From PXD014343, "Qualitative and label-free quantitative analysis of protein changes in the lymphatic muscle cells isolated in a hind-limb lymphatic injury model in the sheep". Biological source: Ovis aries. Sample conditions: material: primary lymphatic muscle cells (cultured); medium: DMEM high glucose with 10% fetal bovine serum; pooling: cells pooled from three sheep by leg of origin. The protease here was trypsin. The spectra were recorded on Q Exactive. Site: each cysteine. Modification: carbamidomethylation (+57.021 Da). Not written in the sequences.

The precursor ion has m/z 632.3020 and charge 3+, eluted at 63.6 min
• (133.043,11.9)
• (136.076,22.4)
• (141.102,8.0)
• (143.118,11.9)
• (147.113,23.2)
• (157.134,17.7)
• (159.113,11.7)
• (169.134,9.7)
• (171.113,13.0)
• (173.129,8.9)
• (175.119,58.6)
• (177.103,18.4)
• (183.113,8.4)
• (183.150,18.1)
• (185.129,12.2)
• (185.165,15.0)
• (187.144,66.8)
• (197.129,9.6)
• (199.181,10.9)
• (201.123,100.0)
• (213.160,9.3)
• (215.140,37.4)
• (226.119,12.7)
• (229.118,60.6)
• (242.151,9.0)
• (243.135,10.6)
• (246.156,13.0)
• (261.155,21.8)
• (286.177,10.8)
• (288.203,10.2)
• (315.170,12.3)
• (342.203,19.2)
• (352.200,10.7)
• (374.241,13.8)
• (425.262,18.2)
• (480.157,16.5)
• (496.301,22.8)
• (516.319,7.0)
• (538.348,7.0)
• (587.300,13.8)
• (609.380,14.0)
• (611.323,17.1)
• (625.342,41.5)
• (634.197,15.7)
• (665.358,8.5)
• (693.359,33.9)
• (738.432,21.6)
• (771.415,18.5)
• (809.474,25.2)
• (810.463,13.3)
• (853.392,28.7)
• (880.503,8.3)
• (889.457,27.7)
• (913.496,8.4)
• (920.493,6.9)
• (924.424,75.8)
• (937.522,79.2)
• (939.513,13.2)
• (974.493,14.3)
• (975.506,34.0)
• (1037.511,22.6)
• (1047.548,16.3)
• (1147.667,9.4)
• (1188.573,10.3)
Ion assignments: imm C(cam) (133.043), y1 (175.119), LGA internal (242.151), y2 (288.203), y3 (425.262), y4 (496.301), y5 (625.342), PTCCD internal (634.197), y6 (738.432), y7 (809.474), y8 (880.503), y9-NH3 (920.493), y9 (937.522), y11 (1147.667)
Leading candidate: GGPTCCDPLGAALEAHLR (secure)
Formula: C78H127N25O26S2
Calculated monoisotopic mass: 1893.8826 Da
Precursor mass error: +0.9 ppm
Intensity explained: 25%
Precursor neutral mass: 1893.884 Da